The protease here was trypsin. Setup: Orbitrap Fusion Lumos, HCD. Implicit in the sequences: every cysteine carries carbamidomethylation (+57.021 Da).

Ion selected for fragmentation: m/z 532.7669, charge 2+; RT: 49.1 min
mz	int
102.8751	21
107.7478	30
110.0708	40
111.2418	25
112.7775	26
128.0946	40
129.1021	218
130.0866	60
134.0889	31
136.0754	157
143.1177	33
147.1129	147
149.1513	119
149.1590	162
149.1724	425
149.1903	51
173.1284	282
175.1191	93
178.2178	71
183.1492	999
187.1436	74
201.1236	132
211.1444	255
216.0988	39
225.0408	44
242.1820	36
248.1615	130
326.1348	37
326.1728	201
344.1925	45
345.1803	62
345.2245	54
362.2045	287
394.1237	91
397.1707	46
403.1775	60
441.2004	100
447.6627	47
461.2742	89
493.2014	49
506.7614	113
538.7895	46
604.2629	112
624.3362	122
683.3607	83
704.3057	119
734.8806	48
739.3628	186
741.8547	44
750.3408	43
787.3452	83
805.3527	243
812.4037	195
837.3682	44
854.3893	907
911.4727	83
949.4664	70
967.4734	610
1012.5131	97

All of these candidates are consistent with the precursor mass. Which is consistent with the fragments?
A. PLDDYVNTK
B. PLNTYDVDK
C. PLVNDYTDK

The answer is A. Matched ions (b and y): 12 for A, 4 for B and 4 for C.

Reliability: 0.99
Ions assigned:
- 147.1129: y1
- 248.1615: y2
- 362.2045: y3
- 461.2742: y4
- 624.3362: y5
- 739.3628: y6
- 854.3893: y7
- 967.4734: y8
- 211.1444: b2
- 326.1728: b3
- 441.2004: b4
- 604.2629: b5
- 129.1021: y1-18
- 130.0866: y1-17
- 344.1925: y3-18
- 345.1803: y3-17
- 837.3682: y7-17
- 949.4664: y8-18
- 183.1492: a2
- 216.0988: NT internal
- 394.1237: DDY internal
- 136.0754: Imm-Y